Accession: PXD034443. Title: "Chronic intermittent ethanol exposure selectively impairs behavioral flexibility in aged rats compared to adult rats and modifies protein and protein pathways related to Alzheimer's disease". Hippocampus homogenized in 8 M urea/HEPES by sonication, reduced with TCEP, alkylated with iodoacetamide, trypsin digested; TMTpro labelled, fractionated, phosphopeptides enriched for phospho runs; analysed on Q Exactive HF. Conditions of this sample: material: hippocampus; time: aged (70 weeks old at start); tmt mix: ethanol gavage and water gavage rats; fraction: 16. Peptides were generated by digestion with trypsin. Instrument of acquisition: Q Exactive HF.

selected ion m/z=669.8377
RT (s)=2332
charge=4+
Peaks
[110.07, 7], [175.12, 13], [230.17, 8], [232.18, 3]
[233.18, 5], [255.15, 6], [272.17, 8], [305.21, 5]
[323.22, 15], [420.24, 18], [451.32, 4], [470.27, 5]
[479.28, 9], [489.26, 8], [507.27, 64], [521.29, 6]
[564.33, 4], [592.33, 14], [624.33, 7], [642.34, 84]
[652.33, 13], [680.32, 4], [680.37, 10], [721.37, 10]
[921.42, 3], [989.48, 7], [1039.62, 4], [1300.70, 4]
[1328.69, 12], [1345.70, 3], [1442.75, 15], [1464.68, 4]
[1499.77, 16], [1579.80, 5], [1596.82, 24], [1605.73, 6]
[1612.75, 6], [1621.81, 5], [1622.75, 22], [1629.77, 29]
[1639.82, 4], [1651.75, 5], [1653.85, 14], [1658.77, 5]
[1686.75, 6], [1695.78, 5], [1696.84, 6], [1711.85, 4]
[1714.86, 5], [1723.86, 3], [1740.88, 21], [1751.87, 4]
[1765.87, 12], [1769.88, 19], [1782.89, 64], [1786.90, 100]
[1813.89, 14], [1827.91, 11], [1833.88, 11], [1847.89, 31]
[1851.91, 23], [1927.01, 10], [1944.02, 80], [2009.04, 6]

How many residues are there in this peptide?
22 residues in total.

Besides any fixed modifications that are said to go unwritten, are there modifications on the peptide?
Yes, it is modified: a TMTpro tag on the N-terminus.

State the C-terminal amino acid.
Arginine [R].

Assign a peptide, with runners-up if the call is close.
[TMTpro]-ESAEQSSGPGPSLRPQNSTTWR
Posterior probability: 0.99

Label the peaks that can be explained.
y14	1596.82
y16	1740.88
y13	1499.77
y12	1442.75
y15	1653.85
b3	592.33
y1	175.12
y17	1827.91
b4	721.37
y8	989.48
b2	521.29
tag ion	305.21
y14-NH3	1579.80
a3	564.33
y16-NH3	1723.86
y11	1345.70

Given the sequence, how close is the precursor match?
With a calculated m/z of 669.8379, the error comes to -0.3 ppm.

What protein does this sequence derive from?
Protein PRRC2A (Prrc2a, Q6MG48), residues 187 to 208.

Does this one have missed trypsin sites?
No, none.

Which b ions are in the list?
b2, b3 and b4.